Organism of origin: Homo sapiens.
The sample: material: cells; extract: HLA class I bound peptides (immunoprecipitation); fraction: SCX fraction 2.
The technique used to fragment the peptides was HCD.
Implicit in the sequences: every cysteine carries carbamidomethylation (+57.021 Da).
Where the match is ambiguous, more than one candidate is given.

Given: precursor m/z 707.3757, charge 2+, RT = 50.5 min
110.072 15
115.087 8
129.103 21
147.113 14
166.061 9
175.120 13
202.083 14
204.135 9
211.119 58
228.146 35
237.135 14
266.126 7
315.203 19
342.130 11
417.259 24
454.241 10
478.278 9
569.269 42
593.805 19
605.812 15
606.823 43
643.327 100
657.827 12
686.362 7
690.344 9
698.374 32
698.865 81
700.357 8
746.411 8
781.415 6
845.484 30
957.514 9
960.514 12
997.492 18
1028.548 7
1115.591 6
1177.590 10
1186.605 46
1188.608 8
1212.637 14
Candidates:
  ARPEDVISEGRGK (prob. 0.99)
Mods: none | Formula: C58H100N20O21 | Calculated monoisotopic mass: 1412.7372 Da | Organism: Homo sapiens | Neutral mass: 1412.737 Da | Residues the ladder does not order: A1-R2, P3-E4, S8-E9, G10-R11
Fragment matches: 129.103 [y1-H2O], 147.113 [y1], 204.135 [y2], 211.119 [b2-NH3], 228.146 [b2], 342.130 [int. PED], 417.259 [y4], 454.241 [b4], 569.269 [b5], 593.805 [y11++], 605.812 [b11++], 698.374 [precursor-H2O++], 698.865 [precursor-NH3++], 746.411 [y7], 781.415 [b7], 845.484 [y8], 960.514 [y9], 997.492 [b9], 1186.605 [y11]